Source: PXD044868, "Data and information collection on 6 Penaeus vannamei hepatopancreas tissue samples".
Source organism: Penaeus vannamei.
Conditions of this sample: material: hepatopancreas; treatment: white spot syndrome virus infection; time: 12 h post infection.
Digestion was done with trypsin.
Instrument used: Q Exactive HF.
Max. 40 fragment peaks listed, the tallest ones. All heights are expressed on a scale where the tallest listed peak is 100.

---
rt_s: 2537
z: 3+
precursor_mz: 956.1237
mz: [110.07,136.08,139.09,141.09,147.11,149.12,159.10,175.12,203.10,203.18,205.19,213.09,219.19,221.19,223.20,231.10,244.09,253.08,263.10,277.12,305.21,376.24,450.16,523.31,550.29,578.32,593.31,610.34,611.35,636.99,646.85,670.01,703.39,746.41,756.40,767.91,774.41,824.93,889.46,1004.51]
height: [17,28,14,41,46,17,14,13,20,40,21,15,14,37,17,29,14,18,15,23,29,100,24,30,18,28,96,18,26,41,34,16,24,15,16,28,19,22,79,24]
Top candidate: [iTRAQ8plex]-K[iTRAQ8plex]STDDHLENEMVFDSNFET 90%
Formula: C109[13C]14H188N30[15N]2O44S
Monoisotopic mass: 2865.3588 Da
Share of listed intensity explained: 25%
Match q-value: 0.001
Cleavage: one end was not made by the enzyme
Residues the ladder does not order: K1-D5, M11-V12, F13-T19
Identified fragments: {"immonium H": 110.07, "y2-H2O": 231.10, "b5 2+": 578.32, "b6 2+": 646.85, "b7 2+": 703.39, "b8 2+": 767.91, "b9 2+": 824.93, "b10 2+": 889.46, "b12 2+": 1004.51}